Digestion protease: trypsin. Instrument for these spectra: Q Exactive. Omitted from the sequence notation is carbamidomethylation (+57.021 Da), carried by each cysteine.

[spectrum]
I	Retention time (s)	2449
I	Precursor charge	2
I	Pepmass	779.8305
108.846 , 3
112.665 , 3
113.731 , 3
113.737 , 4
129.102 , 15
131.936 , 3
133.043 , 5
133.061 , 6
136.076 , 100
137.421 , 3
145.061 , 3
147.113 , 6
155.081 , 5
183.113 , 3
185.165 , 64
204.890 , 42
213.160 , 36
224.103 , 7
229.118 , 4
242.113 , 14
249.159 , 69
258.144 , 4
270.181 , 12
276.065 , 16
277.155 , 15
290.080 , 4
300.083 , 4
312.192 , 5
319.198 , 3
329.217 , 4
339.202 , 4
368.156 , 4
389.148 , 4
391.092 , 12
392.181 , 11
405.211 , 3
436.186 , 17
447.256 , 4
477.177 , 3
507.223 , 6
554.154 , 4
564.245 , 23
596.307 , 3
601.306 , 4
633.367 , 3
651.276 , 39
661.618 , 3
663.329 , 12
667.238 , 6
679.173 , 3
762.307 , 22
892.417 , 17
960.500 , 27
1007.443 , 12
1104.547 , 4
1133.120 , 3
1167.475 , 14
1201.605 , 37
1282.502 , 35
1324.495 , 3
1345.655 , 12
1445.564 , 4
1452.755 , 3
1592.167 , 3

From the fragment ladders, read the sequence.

The 2+ precursor at m/z 779.8305 corresponds to a neutral mass of 1557.646 Da.

y series, reading in from the C-terminus, initial value water plus a proton (19.018):
y1 147.113: +128.095 = K
y3 436.186: +289.073 = tentatively C(+57.02) + E, order unknown
y4 507.223: +71.037 = A
y5 564.245: +57.022 = G
y6 651.276: +87.031 = S
y8 892.417: +241.141 = tentatively L/I + Q, order unknown
y9 1007.443: +115.026 = D
y10 1167.475: +160.032 = C(+57.02)
y11 1282.502: +115.027 = D
y12 1445.564: +163.062 = Y
Final y -> MH+: 113.09 = L/I

The b-ion series, read from the N-terminus, with a start of 1.007 (one proton):
b2 277.155: +276.148 = tentatively L/I + Y, order unknown
b3 392.181: +115.026 = D
b5 667.238: +275.057 = tentatively C(+57.02) + D, order unknown

So far the sequence reads LYDCD<241.141>SGA<289.073>K, with masses in place of the unread parts. L stands for leucine or isoleucine, which have the same mass.

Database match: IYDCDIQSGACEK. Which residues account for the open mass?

241.141: IQ, 241.143 by calculation
289.073: C[Carbamidomethyl]E, 289.073 by calculation
Whole peptide: calculated 1557.644 Da, measured 1557.646.

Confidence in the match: 99%
Peak assignments: y1 +K = 147.11; y3 +CE = 436.19; y4 +A = 507.22; y5 +G = 564.25; y6 +S = 651.28; y8 +IQ = 892.42; y9 +D = 1007.44; y10 +C = 1167.48; y11 +D = 1282.50; y12 +Y = 1445.56; b2 +IY = 277.16; b3 +D = 392.18; b5 +CD = 667.24; y1-H2O = 129.10; y2-H2O = 258.14; b6-H2O = 762.31; a2 = 249.16; int(SG) = 145.06; int(DI) = 229.12; int(DC) = 276.07; int(CE) = 290.08; int(CDI) = 389.15; int(DCD) = 391.09; int(YDCD) = 554.15; C(cam) immonium = 133.04; Y immonium = 136.08